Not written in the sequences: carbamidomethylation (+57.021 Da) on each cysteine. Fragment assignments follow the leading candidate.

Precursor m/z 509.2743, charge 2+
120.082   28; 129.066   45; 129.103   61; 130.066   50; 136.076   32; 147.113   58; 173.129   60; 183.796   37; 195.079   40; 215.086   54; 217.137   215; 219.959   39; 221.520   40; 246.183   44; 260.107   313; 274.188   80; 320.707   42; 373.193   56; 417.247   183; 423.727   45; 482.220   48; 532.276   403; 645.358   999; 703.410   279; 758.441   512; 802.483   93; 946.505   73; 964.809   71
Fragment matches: 147.113 y1, 246.183 y2, 417.247 y4, 532.276 y5, 645.358 y6, 758.441 y7, 946.505 y9, 129.066 b2, 260.107 b3, 373.193 b4, 129.103 y1-H2O
Proposed sequence: AGMIIDNGVK
Probability: 99%
Other contenders: n/a
Modified residues: none
Calculated monoisotopic mass: 1016.5325 Da
Intensity explained: 69%
Bond coverage: 8 of 9
From protein: Cell migration-inducing and hyaluronan-binding protein (CEMIP, Q8WUJ3)
Location: 735-744
Neutral mass: 1016.534 Da

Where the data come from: The sample under study is from Homo sapiens. The sample: strain: MDA-MB-231 bone tropic 1833 subclone; material: conditioned medium (secretome); treatment: hypoxia (1% oxygen); time: 24 h; medium: serum-free DMEM; method: label-free. Peptides were generated by digestion with trypsin. Note that fragmentation was by HCD.